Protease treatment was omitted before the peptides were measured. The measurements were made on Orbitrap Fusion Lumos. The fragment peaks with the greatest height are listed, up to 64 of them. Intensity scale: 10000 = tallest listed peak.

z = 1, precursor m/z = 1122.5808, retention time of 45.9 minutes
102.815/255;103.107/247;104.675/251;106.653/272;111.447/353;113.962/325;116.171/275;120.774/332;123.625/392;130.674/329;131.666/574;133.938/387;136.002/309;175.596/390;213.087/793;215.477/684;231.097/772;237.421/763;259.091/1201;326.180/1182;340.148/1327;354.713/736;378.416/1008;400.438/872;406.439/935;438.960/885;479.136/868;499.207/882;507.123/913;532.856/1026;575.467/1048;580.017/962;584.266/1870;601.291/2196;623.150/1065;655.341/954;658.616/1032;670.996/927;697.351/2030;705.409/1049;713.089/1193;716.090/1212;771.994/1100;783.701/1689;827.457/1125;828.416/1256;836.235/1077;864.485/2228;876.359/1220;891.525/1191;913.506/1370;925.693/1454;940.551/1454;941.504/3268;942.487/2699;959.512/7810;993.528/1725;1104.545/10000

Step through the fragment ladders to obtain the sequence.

The precursor at m/z 1122.5808 with charge 1+ has a neutral mass of 1121.574 Da.

Starting from a proton (1.007), the b series reads from the N-terminus:
b2 259.091: +258.084 = tentatively E + E
b 601.291: +342.200 = possibly R + W (order not shown)
b 827.457: +226.166 = tentatively L/I + L/I
b 941.504: +114.047 = N
From the end of the b ladder to the whole peptide (MH+, less water): 163.07 = Y

Putting the steps together: {258.084}{342.200}{226.166}NY. This is not a full sequence.

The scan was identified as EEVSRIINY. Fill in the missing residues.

EE weighs 258.085, for the gap of 258.084.
VSR weighs 342.202, for the gap of 342.200.
II weighs 226.168, for the gap of 226.166.
Its calculated mass is 1121.572 Da, and the precursor gives 1121.574.

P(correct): 99%
Fragment annotation: {"b8": 941.504, "y7": 864.485, "b5": 601.291, "b6-17": 697.351, "b5-17": 584.266, "y8": 993.528, "a8": 913.506, "b2": 259.091, "b7": 827.457, "a2": 231.097}